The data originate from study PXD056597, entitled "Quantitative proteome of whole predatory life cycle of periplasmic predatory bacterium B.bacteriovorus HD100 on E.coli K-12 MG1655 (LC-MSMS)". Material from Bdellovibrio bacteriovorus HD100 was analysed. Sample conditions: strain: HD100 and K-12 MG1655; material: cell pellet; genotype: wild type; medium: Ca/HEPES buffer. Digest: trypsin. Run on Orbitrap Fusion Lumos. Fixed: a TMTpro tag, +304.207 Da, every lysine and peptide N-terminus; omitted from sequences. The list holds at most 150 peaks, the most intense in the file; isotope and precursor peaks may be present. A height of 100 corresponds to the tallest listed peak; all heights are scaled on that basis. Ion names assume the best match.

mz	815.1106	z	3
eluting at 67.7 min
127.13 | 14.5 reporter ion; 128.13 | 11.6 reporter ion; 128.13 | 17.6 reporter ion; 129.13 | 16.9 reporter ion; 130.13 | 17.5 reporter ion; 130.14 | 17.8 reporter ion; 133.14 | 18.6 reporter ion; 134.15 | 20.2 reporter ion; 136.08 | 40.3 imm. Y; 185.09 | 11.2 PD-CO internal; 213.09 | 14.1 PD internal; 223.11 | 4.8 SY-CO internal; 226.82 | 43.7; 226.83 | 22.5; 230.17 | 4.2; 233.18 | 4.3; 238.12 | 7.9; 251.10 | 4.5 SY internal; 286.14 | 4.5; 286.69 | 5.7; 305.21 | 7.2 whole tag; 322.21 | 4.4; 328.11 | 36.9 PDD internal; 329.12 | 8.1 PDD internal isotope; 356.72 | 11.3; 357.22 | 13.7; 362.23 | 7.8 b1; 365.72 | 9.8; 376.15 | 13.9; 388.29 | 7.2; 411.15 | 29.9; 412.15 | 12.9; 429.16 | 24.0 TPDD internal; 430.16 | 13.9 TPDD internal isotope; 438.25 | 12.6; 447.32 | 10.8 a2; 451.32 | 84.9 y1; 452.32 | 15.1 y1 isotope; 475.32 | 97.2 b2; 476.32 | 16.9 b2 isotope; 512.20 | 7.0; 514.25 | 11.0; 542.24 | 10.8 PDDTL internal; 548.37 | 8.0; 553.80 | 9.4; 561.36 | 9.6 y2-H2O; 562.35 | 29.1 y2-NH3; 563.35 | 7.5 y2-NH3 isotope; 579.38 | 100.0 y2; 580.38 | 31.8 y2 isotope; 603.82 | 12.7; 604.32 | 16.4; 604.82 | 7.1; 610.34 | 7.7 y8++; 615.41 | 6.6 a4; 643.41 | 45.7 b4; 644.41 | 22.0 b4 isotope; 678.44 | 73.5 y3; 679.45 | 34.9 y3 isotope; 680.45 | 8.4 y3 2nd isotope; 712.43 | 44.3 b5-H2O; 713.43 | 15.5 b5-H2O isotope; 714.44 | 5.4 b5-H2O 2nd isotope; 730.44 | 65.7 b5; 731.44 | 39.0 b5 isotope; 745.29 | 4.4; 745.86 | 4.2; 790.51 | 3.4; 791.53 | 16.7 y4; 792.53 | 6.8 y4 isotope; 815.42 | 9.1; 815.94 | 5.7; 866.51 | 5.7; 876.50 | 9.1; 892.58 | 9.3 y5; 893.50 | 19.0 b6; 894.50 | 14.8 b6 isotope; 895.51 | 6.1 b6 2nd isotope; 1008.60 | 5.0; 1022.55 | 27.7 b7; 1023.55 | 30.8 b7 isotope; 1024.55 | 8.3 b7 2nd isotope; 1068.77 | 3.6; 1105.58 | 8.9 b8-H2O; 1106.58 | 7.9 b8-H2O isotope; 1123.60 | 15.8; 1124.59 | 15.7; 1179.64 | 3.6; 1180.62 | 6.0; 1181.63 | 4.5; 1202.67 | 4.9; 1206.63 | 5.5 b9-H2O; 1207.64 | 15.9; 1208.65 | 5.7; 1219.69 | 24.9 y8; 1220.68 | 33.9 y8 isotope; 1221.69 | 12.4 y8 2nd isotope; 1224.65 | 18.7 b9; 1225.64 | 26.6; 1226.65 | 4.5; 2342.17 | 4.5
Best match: GLPASYETTPDDTLVQK
Certainty: near certain, 99%
Next best: none close
PTMs: only the fixed ones | Cleavages seen: 12 of 16 | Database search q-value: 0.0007 | Protein match: Outer membrane protein beta-barrel domain-containing protein (Bd3019, Q6MIX6) | Organism: Bdellovibrio bacteriovorus | Measured neutral mass: 2442.310 Da